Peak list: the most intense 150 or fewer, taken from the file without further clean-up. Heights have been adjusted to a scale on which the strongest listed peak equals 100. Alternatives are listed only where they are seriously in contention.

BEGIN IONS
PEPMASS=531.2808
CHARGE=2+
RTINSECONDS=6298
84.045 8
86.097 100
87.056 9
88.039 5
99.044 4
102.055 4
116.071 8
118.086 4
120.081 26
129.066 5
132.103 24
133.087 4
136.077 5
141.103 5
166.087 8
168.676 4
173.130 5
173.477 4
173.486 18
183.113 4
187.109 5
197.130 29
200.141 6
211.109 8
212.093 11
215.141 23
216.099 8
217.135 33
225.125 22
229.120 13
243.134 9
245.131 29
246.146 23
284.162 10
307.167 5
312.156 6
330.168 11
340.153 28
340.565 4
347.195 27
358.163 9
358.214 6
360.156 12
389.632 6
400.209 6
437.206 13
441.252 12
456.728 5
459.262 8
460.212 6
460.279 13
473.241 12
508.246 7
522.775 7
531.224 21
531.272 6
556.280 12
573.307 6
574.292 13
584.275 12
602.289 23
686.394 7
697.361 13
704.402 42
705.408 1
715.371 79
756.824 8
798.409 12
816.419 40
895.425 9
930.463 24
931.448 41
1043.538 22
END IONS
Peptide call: ELDPFLTNL (confident, 99%)
Modified residues: none
Elemental formula: C49H76N10O16
Calculated mass: 1060.5441 Da
Intensity explained: 70%
Backbone bonds with an ion: 6 of 8
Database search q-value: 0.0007
Neutral mass: 1060.547 Da
Stretches of unproven order: E1-L2, P4-F5
Interpreted peaks:
ion	m/z
Imm-E-H2O	84.045
Imm-L/I	86.097
Imm-N	87.056
Imm-D	88.039
a1	102.055
Imm-F	120.081
y1	132.103
a2	215.141
int. TN	216.099
int. PF-CO	217.135
b2-H2O	225.125
y2-NH3	229.120
b2	243.134
int. PF	245.131
y2	246.146
a3	330.168
b3-H2O	340.153
y3	347.195
b3	358.163
int. PFL	358.214
int. DPF	360.156
b4-H2O	437.206
int. PFLT	459.262
y4	460.279
int. LDPF	473.241
prec-NH3^2+	522.775
int. PFLTN	573.307
a5	574.292
b5-H2O	584.275
b5	602.289
y6-H2O	686.394
b6-H2O	697.361
y6	704.402
y6 M+1	705.408
b6	715.371
b7-H2O	798.409
b7	816.419
b8	930.463

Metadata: Source species: Homo sapiens. Sample details: run type: fraction series; strain: SK-N-MC expressing HLA-A*02:01; material: cells; health: Ewing sarcoma; treatment: untreated; extract: HLA class I peptides (bb7.2 immunoprecipitation); fraction: 6. Protease digestion: not performed. Acquisition was done on Orbitrap Fusion.